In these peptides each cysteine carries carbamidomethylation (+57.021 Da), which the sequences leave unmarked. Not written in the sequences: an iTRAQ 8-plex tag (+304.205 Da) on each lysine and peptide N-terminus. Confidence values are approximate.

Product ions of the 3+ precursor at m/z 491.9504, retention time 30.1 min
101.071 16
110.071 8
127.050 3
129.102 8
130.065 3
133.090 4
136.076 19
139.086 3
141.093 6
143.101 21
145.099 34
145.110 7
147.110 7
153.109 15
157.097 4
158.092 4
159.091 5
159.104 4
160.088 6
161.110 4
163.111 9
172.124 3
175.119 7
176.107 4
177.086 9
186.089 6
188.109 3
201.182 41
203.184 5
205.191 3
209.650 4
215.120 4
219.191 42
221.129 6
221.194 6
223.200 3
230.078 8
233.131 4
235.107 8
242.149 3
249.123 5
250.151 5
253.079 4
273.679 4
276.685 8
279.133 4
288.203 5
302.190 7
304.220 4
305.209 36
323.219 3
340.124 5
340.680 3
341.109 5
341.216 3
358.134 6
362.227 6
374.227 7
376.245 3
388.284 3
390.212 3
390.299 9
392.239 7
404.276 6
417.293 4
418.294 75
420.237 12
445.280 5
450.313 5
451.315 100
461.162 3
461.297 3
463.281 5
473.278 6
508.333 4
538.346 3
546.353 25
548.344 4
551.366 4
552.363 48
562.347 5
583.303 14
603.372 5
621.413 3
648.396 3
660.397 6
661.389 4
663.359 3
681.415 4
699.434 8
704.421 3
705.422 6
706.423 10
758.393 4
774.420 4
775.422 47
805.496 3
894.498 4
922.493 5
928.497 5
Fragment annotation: y1 +K (451.315); y2 +T (552.363); y2++ (276.685); y3 +F (699.434); y6 +GGD (928.497); b1 +I (418.294); b2 +Q (546.353); b3 +G (603.372); b4 +G (660.397); b5 +D (775.422); b6 +F (922.493); y3-H2O (681.415); y3-H2O++ (341.216); b5-NH3 (758.393); a1 (390.299); a6 (894.498); int. GGD (230.078); int. QGGD (358.134); immonium Q (101.071); tag ion (305.209)
Putative peptide: IQGGDFTK - 0.90
Elemental formula: C52[13C]14H108N16[15N]2O19
Calculated monoisotopic mass: 1472.8449 Da
Matched intensity: 44%
Bond coverage: 7 of 7
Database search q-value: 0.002
Precursor neutral mass: 1472.829 Da
Order taken from the database: none

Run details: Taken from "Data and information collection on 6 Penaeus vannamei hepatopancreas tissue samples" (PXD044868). Sample from Penaeus vannamei. The sample: material: hepatopancreas; treatment: white spot syndrome virus infection; time: 12 h post infection. Enzyme used for proteolysis: trypsin. The instrument was Q Exactive HF.